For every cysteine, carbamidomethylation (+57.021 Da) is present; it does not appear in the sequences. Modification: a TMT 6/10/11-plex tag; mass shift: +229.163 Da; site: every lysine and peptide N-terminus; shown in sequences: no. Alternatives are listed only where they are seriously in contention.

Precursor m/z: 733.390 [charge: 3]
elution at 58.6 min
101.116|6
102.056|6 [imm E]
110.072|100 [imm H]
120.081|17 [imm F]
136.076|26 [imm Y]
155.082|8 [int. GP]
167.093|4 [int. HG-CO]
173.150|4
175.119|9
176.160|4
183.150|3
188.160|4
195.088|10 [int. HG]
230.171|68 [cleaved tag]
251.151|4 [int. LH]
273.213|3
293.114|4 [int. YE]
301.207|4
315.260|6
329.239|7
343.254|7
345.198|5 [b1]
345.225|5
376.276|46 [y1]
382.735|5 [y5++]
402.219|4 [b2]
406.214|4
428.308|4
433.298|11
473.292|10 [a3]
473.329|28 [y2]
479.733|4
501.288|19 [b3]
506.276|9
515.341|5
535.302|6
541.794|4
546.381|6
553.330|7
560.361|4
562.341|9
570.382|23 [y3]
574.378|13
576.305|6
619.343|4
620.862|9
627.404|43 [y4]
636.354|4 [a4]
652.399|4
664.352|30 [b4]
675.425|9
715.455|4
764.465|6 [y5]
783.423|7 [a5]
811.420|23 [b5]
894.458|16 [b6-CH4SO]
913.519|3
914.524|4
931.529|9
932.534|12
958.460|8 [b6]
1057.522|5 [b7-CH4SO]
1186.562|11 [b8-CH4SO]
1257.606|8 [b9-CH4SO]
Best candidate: DGVYFM[+15.9949]YEALHGPPK (almost certain, 99%)
Theoretical neutral mass: 2197.1284 Da
Matched intensity: 72%
Bond coverage: 11 of 14
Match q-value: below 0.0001
Protein's organism: Mus musculus
Precursor neutral mass: 2197.148 Da
Residues the ladder does not order: Y7-L10

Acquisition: Taxon: Mus musculus. Experimental condition: material: skeletal muscle. Proteins were digested with trypsin. Acquisition instrument: Q Exactive HF.